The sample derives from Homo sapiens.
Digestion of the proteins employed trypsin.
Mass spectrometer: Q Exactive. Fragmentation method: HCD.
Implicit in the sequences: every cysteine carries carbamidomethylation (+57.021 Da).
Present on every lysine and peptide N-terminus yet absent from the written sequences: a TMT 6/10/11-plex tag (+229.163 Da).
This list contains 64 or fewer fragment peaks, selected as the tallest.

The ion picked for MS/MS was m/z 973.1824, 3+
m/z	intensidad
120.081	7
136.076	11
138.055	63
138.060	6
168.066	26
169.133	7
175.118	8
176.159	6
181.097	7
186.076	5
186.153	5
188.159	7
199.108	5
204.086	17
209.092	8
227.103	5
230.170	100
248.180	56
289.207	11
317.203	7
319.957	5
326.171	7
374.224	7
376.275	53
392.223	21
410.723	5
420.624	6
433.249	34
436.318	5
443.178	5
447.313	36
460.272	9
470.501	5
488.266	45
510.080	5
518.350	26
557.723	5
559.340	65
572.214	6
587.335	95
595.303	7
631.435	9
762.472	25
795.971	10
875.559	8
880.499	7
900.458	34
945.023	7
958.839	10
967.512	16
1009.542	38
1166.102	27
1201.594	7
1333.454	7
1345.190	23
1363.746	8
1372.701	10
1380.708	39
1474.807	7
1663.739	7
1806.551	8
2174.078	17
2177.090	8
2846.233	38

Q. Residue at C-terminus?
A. Lysine (K).

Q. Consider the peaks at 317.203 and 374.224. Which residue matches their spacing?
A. That is a gap of 57.021, so it matches glycine (G) (residue mass 57.021).

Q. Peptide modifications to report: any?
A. No, none to report.

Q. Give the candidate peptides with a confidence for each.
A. SGGGVPTDEEQATGLEREIMLAAK
ID confidence: high, 99%

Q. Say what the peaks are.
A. 376.275 = y1; 447.313 = y2; 518.350 = y3; 631.435 = y4; 762.472 = y5; 875.559 = y6; 880.499 = y14 2+; 945.023 = y15 2+; 1009.542 = y16 2+; 1166.102 = y19 2+; 317.203 = b1; 374.224 = b2; 488.266 = b4; 587.335 = b5; 900.458 = b8; 289.207 = a1; 460.272 = a4; 559.340 = a5; 967.512 = precursor-NH3 3+; 443.178 = PTDE internal; 230.170 = intact tag

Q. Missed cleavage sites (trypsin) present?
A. 1, located after R17.

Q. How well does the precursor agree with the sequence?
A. Referenced to the computed m/z of 973.1829, the error is -0.5 ppm.

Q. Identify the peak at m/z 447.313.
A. The identity of the m/z 447.313 peak is y2: the last 2 residues (AK), charge 1+.

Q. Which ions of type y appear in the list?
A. y1, y2, y3, y4, y5, y6, y14, y15, y16 and y19.